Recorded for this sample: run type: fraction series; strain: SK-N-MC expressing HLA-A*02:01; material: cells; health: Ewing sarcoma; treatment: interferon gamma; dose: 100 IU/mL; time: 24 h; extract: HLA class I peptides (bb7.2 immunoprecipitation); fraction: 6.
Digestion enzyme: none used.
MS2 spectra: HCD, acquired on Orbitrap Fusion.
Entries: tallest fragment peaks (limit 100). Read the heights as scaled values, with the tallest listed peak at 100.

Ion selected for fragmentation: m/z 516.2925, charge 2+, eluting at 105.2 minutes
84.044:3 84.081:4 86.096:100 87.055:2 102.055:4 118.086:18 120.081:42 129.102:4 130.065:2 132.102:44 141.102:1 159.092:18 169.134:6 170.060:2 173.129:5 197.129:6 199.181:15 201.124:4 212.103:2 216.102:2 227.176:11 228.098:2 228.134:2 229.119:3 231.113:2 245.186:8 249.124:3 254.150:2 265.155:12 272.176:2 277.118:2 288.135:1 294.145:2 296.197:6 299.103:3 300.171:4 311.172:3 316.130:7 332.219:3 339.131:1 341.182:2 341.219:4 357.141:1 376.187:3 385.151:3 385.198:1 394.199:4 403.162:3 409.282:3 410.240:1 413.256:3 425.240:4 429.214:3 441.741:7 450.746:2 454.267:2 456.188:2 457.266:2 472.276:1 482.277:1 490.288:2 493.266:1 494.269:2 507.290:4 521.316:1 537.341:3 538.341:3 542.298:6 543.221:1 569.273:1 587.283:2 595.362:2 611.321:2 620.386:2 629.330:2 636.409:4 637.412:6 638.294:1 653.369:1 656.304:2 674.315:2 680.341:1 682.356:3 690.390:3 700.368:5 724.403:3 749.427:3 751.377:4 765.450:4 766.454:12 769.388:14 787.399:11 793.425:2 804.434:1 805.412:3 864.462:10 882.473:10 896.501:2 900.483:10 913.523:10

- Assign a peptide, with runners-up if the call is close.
  ILWESASLL [0.99]

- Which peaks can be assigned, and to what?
  y1	132.102
y2	245.186
y3	332.219
y5	490.288
y7	805.412
b2	227.176
b3	413.256
b4	542.298
b5	629.330
b6	700.368
b7	787.399
b8	900.483
y5-H2O	472.276
b5-H2O	611.321
b6-H2O	682.356
b7-H2O	769.388
b8-H2O	882.473
a2	199.181
p-H2O(2+)	507.290
int(SL-CO)	173.129
int(SL)	201.124
int(LW-CO)	272.176
int(WE-CO)	288.135
int(LW)	300.171
int(WE)	316.130
int(WES-H2O)	385.151
int(WES)	403.162
int(LWE)	429.214
immonium E-H2O	84.044
immonium L/I	86.096
immonium E	102.055
immonium W	159.092
Another precursor seems to contribute: LLNPVVEFV/2 at m/z 515.30, with y1 118.086, y2 265.155, b3 341.219, y3 394.199, y4 493.266, b5 537.341, b6 636.409, b7 765.450